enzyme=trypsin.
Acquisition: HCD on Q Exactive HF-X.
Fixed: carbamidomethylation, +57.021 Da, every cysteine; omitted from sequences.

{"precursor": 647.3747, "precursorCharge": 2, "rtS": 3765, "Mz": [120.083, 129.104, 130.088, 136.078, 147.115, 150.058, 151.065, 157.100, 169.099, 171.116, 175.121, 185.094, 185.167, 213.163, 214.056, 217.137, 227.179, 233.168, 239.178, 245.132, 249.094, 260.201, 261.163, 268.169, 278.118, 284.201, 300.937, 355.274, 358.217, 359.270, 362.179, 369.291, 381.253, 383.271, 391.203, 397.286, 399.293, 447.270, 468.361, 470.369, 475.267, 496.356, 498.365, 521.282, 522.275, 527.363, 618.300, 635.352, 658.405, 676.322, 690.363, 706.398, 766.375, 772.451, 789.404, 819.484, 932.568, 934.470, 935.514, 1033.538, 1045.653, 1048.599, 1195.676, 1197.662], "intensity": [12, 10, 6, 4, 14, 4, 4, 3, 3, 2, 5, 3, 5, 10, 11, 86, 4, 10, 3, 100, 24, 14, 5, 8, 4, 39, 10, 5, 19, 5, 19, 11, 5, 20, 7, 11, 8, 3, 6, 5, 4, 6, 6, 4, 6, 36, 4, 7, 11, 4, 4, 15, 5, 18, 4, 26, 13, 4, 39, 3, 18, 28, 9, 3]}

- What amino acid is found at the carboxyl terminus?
  R, arginine.

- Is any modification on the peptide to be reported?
  Modified: yes (oxidation on M2).

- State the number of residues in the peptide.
  Its length is 11 residues.

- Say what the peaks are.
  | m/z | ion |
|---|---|
| 120.083 | imm. F |
| 175.121 | y1 |
| 185.094 | b2-64 |
| 249.094 | b2 |
| 362.179 | b3 |
| 447.270 | a4 |
| 475.267 | b4 |
| 522.275 | y4 |
| 635.352 | y5 |
| 706.398 | y6 |
| 819.484 | y7 |
| 932.568 | y8 |
| 1045.653 | y9 |

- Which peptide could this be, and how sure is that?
  TM[Oxidation]LILAIFAER, 0.99